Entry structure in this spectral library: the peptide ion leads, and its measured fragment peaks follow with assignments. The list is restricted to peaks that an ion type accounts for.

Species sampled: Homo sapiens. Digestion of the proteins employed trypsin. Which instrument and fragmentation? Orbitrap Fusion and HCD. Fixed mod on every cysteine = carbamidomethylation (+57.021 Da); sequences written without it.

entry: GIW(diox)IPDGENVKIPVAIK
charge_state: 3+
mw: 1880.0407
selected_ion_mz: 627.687
mass: [129.1017, 130.0858, 143.1177, 147.1126, 171.1125, 213.0864, 260.1965, 268.1648, 270.1062, 304.1649, 331.2335, 332.1595, 361.1878, 371.1707, 381.2491, 389.1810, 399.1498, 502.2657, 513.1912, 527.3539, 584.3578, 612.2613, 640.4391, 641.8720, 681.3961, 681.8923, 690.3973, 746.9390, 768.5336, 867.5978, 981.6445, 1167.7063, 1282.7322, 1379.7878]
intensity: [0.06, 0.04, 0.49, 0.11, 0.22, 0.04, 0.08, 0.05, 0.02, 0.24, 0.08, 0.06, 0.06, 0.05, 0.04, 0.59, 0.09, 0.02, 0.07, 0.30, 0.19, 0.12, 0.12, 0.09, 0.06, 0.06, 1.00, 0.12, 0.16, 0.05, 0.06, 0.05, 0.05, 0.12]
ion: ["y1-H2O", "y1-NH3", "a2", "y1", "b2", "PD internal", "y2", "PVA internal", "PDG internal", "IW(diox)-CO internal", "y3", "IW(diox) internal", "a3", "b3-H2O", "IPVA internal", "b3", "PDGE internal", "b4", "PDGEN internal", "y5", "y11++", "PDGENV internal", "y6", "y12++", "y13-H2O++", "y13-H2O++ M+1", "y13++", "y14++", "y7", "y8", "y9", "y11", "y12", "y13"]
How sure: 0.90

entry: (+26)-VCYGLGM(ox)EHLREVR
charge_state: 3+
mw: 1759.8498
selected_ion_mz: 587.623
mass: [136.0754, 175.1187, 257.1602, 258.1266, 274.1869, 286.1214, 405.2395, 449.1838, 469.7617, 506.2051, 539.7911, 563.2780, 566.2909, 571.7894, 596.3334, 624.8433, 628.3322, 628.8321, 648.3337, 656.8426, 706.3749, 729.3691, 729.8604, 738.3740, 786.3904, 792.4466, 818.3884, 921.4884]
intensity: [0.04, 0.14, 0.04, 0.56, 0.23, 0.37, 0.08, 0.03, 0.04, 0.07, 0.15, 0.03, 0.04, 0.13, 0.08, 0.58, 0.05, 0.06, 0.03, 0.37, 1.00, 0.03, 0.08, 0.61, 0.11, 0.03, 0.05, 0.02]
ion: ["Imm-Y", "y1", "y2-NH3", "a2", "y2", "b2", "y6++", "b3", "y7++", "b4", "y9-CH4SO++", "y9-NH3++", "precursor-CH4SO+++", "y9++", "y10-CH4SO++", "y11-CH4SO++", "y10++", "y10++ M+1", "y11-NH3++", "y11++", "y12-CH4SO++", "y12-H2O++", "y12-NH3++", "y12++", "y13-CH4SO++", "y6-NH3", "y13++", "y7-NH3"]
How sure: 0.90

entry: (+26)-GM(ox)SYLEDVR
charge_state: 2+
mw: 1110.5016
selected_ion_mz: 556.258
mass: [136.0756, 175.1188, 203.0848, 213.0684, 223.1074, 231.0796, 249.1591, 251.1016, 257.1599, 274.1871, 277.1541, 300.1008, 318.1109, 358.1595, 389.2142, 463.1643, 500.2458, 518.2566, 614.3151, 631.3401, 794.4039, 863.4282, 881.4354]
intensity: [0.07, 0.07, 0.29, 0.03, 0.10, 0.15, 0.03, 0.03, 0.02, 0.61, 0.01, 0.13, 0.06, 0.02, 0.09, 0.04, 0.01, 0.23, 0.01, 0.44, 0.37, 0.04, 1.00]
ion: ["Imm-Y", "y1", "a2", "b2-H2O", "SY-CO internal", "b2", "YL-CO internal", "SY internal", "y2-NH3", "y2", "YL internal", "b3-H2O", "b3", "LED internal", "y3", "b4-H2O", "y4-H2O", "y4", "y5-NH3", "y5", "y6", "y7-H2O", "y7"]
How sure: 0.90

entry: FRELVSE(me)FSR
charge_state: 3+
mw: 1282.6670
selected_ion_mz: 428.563
mass: [120.0808, 158.0921, 175.1187, 203.1023, 217.1126, 231.0972, 245.1243, 262.1511, 267.6367, 287.1505, 304.1764, 391.2104, 392.1921, 405.2245, 409.2189, 416.1914, 433.2188, 518.3079, 546.3027, 552.2767, 617.3762, 621.3000, 639.3089, 645.3721, 704.4098, 714.3933, 732.4070, 875.4647]
intensity: [0.20, 0.04, 0.26, 0.28, 0.04, 0.12, 0.14, 0.27, 0.03, 0.11, 0.05, 0.08, 0.09, 0.15, 0.94, 0.05, 0.49, 0.53, 1.00, 0.39, 0.36, 0.13, 0.90, 0.32, 0.09, 0.27, 0.11, 0.05]
ion: ["Imm-F", "y1-NH3", "y1", "SE(me)-CO internal", "b3++", "SE(me) internal", "y2-NH3", "y2", "y4-H2O++", "b2-NH3", "b2", "y3-H2O", "y3-NH3", "a3", "y3", "b3-NH3", "b3", "a4", "b4", "y4", "a5", "y5-H2O", "y5", "b5", "a6", "b6-H2O", "b6", "b7"]
How sure: 0.90